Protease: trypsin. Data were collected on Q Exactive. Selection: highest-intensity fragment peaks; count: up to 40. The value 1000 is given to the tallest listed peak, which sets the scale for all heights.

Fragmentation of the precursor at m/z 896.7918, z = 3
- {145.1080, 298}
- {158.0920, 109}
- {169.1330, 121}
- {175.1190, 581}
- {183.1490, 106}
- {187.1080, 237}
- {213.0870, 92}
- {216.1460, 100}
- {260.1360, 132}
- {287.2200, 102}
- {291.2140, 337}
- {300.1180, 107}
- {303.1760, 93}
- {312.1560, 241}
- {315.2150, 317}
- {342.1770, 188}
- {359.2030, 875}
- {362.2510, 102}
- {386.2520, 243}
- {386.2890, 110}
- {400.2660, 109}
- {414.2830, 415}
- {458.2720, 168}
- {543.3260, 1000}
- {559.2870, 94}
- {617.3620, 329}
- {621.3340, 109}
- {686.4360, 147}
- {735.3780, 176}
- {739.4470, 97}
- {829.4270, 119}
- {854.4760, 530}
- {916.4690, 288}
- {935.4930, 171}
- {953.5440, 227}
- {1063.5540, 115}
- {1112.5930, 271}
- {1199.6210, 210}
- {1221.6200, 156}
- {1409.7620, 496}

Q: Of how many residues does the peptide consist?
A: A total of 24 residues.

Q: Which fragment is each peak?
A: y1 +R 175.1190, y3 +PS 359.2030, y4 +V 458.2720, y5 +Y 621.3340, y6 +N 735.3780, y8 +TV 935.4930, y9 +Q 1063.5540, y11 +GT 1221.6200, b2 +[iTRAQ4plex]-GL 315.2150, b3 +V 414.2830, b4 +E 543.3260, b6 +PV 739.4470, b7 +D 854.4760, b8 +V 953.5440, y1-NH3 158.0920, y3-NH3 342.1770, a2 287.2200, a3 386.2890, internal PVD 312.1560, cleaved tag 145.1080

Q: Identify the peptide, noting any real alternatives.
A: [iTRAQ4plex]-GLVEPVDVVDNADGTQTVNYVPSR (99%)

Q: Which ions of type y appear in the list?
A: y1, y3, y4, y5, y6, y8, y9 and y11.

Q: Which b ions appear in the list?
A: b2, b3, b4, b6, b7 and b8.